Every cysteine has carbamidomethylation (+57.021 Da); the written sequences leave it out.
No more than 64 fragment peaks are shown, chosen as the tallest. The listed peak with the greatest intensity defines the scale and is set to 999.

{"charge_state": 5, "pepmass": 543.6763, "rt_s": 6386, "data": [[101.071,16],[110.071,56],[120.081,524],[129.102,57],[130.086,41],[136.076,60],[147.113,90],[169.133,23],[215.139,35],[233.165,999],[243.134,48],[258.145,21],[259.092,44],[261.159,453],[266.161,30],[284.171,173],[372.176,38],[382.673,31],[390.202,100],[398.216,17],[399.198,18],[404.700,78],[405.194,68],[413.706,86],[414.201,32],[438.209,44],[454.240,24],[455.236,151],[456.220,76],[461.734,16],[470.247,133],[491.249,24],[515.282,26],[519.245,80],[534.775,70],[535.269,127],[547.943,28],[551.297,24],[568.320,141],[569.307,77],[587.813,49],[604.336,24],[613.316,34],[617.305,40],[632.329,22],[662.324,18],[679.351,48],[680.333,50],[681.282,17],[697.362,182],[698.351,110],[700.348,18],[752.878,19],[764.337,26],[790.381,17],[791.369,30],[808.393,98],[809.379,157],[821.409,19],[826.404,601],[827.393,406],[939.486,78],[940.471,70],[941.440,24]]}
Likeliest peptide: ARPEYM(+15.99)LPVHFYGRVEHTPDGVK
Match probability: 99%
Also possible: none close
PTMs: oxidation on M6
Elemental formula: C123H184N34O34S
Share of listed intensity explained: 19%
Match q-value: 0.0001
Residues the ladder does not order: A1-E4, P8-V9, F11-G13, V15-H17, P19-V22
Assigned peaks:
| m/z | ion |
|---|---|
| 110.071 | H immonium |
| 120.081 | F immonium |
| 129.102 | y1-H2O |
| 130.086 | y1-NH3 |
| 136.076 | Y immonium |
| 147.113 | y1 |
| 258.145 | y5^2 |
| 382.673 | b6^2 |
| 454.240 | b4 |
| 491.249 | y9^2 |
| 515.282 | y5 |
| 547.943 | y14^3 |
| 569.307 | y10^2 |
| 613.316 | y16^3 |
| 617.305 | b5 |
| 700.348 | b17^3 |
| 752.878 | y13^2 |
| 764.337 | b6 |
| 821.409 | y14^2 |

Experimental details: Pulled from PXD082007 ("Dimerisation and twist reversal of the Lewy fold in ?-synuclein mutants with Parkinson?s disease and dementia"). Sample organism: Homo sapiens. Recorded for this sample: material: brain; extract: sarkosyl-insoluble fraction; clinical group: Parkinson's disease; method: label-free LC-MS/MS, Q Exactive Plus. Cleaved with trypsin. Ion dissociation was performed by HCD.